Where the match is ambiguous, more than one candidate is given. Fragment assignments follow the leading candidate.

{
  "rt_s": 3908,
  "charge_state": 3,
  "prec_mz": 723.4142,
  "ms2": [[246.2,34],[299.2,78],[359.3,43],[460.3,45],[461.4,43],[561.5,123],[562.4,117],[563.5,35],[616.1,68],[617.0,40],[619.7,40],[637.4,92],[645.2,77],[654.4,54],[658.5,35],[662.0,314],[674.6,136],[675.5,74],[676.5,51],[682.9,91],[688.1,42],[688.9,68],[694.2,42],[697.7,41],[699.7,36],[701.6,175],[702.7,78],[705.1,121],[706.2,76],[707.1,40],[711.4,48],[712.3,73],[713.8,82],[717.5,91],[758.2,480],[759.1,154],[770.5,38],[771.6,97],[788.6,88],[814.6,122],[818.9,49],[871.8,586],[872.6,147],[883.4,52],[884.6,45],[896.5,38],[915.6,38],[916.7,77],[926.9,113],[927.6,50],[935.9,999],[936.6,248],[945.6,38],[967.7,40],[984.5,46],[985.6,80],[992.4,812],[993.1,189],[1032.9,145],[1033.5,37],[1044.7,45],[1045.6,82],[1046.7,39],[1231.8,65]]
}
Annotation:
359.3 → y7^2
701.6 → y12^2
758.2 → y13^2 +I
814.6 → y14^2 +I
871.8 → y15^2 +N
935.9 → y16^2 +Q
992.4 → y17^2 +L
662.0 → y17^3
654.4 → b6
637.4 → b6-NH3
926.9 → b16^2 or y16-H2O^2
Likeliest peptide: NALQNIILYH(cam)LTPGVFIGK - 65%
Measured neutral mass: 2167.221 Da

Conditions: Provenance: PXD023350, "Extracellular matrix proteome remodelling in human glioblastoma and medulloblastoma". Biological source: Homo sapiens. Recorded for this sample: material: brain tissue; extract: decellularized extracellular matrix. The proteins underwent trypsin digestion. Peptides were fragmented with CID and the spectra were recorded on LTQ Orbitrap Velos. Fragment masses are of low resolution, good to about 0.5 m/z.